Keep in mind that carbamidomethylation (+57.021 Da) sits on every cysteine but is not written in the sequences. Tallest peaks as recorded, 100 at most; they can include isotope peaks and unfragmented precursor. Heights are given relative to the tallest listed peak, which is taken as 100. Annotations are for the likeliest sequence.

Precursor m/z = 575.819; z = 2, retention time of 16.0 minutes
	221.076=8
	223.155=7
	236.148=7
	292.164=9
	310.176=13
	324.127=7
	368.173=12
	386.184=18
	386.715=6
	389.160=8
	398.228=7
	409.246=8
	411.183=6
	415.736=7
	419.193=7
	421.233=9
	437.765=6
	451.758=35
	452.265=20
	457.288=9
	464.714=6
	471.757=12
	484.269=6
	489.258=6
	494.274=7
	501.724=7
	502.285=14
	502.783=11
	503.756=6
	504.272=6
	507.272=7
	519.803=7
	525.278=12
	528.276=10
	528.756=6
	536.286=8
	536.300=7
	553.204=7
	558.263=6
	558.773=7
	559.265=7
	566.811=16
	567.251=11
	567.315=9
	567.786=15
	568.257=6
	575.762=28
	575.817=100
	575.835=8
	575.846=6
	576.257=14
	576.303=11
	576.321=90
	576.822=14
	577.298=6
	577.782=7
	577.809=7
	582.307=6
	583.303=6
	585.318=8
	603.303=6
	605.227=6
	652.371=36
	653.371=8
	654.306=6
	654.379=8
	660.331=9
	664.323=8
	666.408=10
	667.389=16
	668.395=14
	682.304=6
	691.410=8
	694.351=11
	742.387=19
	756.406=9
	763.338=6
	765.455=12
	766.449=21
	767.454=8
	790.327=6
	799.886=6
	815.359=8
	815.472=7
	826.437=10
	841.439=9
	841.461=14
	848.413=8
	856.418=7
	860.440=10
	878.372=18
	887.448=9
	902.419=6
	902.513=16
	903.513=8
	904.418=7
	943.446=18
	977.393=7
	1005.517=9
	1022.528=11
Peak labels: 575.817 -> p^2+; 652.371 -> y5; 451.758 -> y7^2+; 742.387 -> b6; 386.184 -> b3; 566.811 -> p-H2O^2+; 902.513 -> y7; 841.461 -> b7; 502.285 -> y8^2+; 310.176 -> y2; 368.173 -> b3-H2O; 765.455 -> y6; 502.783 -> y8^2+ M+1; 567.315 -> p-H2O^2+ M+1; 421.233 -> b7^2+; 653.371 -> y5 M+1; 409.246 -> y3; 903.513 -> y7 M+1; 494.274 -> int(HLKD)
Candidates, best first: {"FTHLKDVYK": "99%"}
Mods: none; Chemical formula: C55H83N13O14; Explained intensity: 31%; Bond coverage: 6 of 8; Termini: one end was not made by the enzyme

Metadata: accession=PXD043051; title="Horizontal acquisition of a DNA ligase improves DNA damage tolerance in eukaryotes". The analysed material came from Adineta vaga. Experimental condition: material: whole animal soluble protein extract. The proteins were cleaved with trypsin. Instrument of acquisition: timsTOF Pro.